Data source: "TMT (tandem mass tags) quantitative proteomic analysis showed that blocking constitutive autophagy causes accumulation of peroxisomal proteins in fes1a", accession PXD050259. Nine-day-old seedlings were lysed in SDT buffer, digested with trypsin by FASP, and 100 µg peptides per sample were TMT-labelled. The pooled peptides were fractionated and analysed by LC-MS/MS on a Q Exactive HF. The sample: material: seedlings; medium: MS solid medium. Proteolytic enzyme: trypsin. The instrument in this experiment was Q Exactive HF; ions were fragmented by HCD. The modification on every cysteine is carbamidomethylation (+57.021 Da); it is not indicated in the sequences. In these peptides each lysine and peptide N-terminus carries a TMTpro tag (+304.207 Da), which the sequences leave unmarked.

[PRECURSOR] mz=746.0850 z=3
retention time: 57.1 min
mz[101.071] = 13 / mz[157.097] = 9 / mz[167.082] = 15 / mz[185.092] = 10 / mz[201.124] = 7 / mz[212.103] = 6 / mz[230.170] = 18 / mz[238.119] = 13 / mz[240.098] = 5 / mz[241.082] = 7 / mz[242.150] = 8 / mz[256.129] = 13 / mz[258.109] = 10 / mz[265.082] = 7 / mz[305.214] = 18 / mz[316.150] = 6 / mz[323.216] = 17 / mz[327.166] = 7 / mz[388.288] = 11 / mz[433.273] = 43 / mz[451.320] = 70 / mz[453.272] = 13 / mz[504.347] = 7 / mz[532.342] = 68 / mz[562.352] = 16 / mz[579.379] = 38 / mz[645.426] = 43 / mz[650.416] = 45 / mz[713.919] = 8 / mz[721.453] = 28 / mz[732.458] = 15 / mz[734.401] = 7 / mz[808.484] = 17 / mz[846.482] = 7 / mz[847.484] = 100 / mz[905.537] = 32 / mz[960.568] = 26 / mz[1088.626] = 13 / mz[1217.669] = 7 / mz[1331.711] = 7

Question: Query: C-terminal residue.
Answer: Lysine, i.e. K.

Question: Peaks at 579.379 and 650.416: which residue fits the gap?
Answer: The gap is 71.037, which matches alanine (A), residue mass 71.037.

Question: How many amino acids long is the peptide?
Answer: 15 amino acid residues.

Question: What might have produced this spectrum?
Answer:
* QVLSDLQENPSAAQK (confidence 99%)

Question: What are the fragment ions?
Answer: y1 at 451.320, y2 at 579.379, y3 at 650.416, y4 at 721.453, y5 at 808.484, y6 at 905.537, y6^2+ at 453.272, b1 at 433.273, b2 at 532.342, b3 at 645.426, b4 at 732.458, b5 at 847.484, b6 at 960.568, b7 at 1088.626, b8 at 1217.669, b9 at 1331.711, y2-NH3 at 562.352, a2 at 504.347, internal PS-CO at 157.097, internal PS-H2O at 167.082, internal PS at 185.092, internal LS at 201.124, internal NP at 212.103, internal PSA-H2O at 238.119, internal QE-H2O at 240.098, internal LQ at 242.150, internal PSA at 256.129, internal QE at 258.109, internal LSD at 316.150, internal PSAA at 327.166, Imm-Q at 101.071, whole tag at 305.214

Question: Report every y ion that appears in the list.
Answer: y1, y2, y3, y4, y5 and y6.